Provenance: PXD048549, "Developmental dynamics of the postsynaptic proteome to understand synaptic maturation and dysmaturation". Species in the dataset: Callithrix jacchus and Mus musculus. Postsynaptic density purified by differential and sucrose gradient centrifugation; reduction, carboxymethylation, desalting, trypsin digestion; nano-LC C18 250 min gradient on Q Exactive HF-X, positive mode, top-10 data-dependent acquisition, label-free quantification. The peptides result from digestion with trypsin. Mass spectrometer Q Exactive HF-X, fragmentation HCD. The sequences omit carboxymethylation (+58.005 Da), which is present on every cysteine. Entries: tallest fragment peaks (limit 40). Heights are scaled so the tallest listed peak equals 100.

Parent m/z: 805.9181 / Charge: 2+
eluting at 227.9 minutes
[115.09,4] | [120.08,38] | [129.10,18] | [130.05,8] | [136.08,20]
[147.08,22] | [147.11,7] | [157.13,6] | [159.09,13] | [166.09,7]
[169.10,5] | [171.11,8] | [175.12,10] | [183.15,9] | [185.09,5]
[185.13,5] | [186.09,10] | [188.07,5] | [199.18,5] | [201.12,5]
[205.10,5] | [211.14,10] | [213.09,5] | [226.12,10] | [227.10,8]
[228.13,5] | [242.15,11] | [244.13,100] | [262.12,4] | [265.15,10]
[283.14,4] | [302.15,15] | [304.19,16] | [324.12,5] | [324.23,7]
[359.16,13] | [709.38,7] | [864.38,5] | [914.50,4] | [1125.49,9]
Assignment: ALGPQELLWMLDPQ
Chance of being right: 90%
Calculated mass: 1609.8174 Da
Precursor mass error: +2.6 ppm
Explained intensity: 47%
Bonds covered: 5 of 13
Peptide ends: one end was not made by the enzyme
Order not fixed by the main ion series: A1-L2, P4-L11
What each peak is: {"130.05": "y1-NH3", "147.08": "y1", "157.13": "a2", "159.09": "Imm-W", "171.11": "int LG", "185.09": "int DP-CO", "185.13": "b2", "213.09": "int DP", "226.12": "y2-H2O", "227.10": "y2-NH3", "242.15": "b3", "244.13": "y2", "283.14": "int GPQ", "359.16": "y3"}